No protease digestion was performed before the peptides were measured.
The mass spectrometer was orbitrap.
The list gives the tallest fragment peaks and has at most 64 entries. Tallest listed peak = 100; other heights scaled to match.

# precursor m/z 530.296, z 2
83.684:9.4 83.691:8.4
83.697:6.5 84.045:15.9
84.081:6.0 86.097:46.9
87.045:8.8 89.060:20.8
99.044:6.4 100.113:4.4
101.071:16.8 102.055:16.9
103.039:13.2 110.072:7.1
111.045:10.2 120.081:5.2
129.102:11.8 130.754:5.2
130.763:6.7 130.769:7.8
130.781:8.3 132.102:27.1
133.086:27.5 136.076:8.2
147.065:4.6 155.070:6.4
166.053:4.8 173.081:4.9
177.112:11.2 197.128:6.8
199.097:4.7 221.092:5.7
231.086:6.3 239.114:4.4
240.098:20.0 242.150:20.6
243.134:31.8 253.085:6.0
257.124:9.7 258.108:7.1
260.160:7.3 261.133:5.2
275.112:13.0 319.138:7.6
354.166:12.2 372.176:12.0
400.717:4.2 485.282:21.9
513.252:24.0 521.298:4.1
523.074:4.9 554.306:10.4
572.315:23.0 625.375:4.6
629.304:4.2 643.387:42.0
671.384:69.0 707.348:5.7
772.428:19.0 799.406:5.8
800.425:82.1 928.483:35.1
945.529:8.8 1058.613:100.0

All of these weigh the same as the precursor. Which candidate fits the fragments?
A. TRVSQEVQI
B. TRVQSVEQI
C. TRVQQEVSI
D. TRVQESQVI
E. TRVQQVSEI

Selected: B, TRVQSVEQI. Looking at matched b and y ions, we get 6 for A, 8 for B, 3 for C, 3 for D and 3 for E.

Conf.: 99%
Interpreted peaks: 84.045 -> E-H2O immonium; 86.097 -> L/I immonium; 101.071 -> Q immonium; 102.055 -> E immonium; 132.102 -> y1; 242.150 -> y2-H2O; 243.134 -> y2-NH3; 260.160 -> y2; 372.176 -> y3-NH3; 400.717 -> b7²⁺; 485.282 -> b4; 554.306 -> b5-H2O; 572.315 -> b5; 643.387 -> a6; 671.384 -> b6; 772.428 -> a7; 800.425 -> b7; 928.483 -> b8